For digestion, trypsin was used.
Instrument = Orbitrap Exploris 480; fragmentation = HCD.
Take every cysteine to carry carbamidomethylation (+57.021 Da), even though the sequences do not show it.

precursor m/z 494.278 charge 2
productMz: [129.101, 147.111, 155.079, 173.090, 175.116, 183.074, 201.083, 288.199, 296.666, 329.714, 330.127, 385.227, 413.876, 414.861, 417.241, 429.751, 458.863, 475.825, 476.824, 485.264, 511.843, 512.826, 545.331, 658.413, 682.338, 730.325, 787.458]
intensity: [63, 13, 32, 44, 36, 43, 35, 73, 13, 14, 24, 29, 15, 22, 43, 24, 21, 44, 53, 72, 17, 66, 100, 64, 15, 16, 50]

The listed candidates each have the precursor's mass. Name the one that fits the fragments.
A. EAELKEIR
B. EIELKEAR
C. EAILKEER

A, peptide EAELKEIR. Matched ions (b and y): 10 for A, 3 for B and 4 for C.

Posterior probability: 99%
Peak assignments: y4 at 545.33, y2 at 288.20, prec-18^2+ at 485.26, y5 at 658.41, y6 at 787.46, a2 at 173.09, y3 at 417.24, b2-18 at 183.07, y1 at 175.12, b2 at 201.08, y6-18^2+ at 385.23, y7^2+ at 429.75, b3 at 330.13, b6-18 at 682.34, y5^2+ at 329.71